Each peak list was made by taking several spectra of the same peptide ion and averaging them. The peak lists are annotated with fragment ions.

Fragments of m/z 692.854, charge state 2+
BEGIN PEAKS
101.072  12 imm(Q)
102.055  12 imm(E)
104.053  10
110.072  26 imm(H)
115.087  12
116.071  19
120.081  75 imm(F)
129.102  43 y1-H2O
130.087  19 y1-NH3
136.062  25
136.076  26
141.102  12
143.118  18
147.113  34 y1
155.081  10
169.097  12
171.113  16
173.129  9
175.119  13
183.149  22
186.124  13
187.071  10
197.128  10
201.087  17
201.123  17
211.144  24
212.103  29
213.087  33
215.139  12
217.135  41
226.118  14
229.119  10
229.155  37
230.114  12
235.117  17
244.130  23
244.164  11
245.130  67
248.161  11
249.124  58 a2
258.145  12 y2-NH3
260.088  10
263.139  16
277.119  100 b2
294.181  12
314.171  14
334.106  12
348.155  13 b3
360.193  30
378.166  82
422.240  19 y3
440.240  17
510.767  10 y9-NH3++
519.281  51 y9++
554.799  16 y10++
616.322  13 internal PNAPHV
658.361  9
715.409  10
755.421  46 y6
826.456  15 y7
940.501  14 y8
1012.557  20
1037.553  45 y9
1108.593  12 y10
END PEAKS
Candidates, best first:
* FEAPNAPHVFQK [0.99]
Elemental formula: C65H93N17O17 | Intensity explained: 43% | Bond coverage: 7 of 11 | Protein: Protein-export protein SecB (secB, P0AG86) | Order not shown by the fragments: F1-E2, P7-V9, F10-Q11

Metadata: Organism of origin: Escherichia coli. Peptides were fragmented with HCD.